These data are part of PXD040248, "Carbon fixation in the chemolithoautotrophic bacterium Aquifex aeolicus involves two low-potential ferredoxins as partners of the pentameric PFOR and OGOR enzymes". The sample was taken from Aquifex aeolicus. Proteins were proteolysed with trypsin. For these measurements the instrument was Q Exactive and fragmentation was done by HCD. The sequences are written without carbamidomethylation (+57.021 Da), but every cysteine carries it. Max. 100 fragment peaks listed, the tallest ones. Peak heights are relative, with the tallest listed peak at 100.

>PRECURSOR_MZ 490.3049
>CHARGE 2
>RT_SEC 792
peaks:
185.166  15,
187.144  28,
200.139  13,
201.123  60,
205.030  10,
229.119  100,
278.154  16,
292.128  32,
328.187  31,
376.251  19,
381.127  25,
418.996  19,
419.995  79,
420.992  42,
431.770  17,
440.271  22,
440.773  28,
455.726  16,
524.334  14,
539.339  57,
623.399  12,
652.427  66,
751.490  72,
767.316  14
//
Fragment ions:
mz,ion
440.271,y3 +HRK
539.339,y4 +V
652.427,y5 +I
751.490,y6 +V
376.251,y6 2+
440.773,y7 2+ +E
229.119,b2 +VE
328.187,b3 +V
431.770,y7-H2O 2+
201.123,a2
Interpretation: VEVIVHRK [very strong]
PTMs: none | Chemical formula: C44H78N14O11 | Calculated mass: 978.5974 Da | Precursor mass error: -2.2 ppm | Share of listed intensity explained: 58% | Bond coverage: 5 of 7 | Protein match: tRNA-splicing ligase RtcB (rtcB, O66450) | Protein positions: 345-352 | Neutral mass: 978.595 Da | Order taken from the database: H6-K8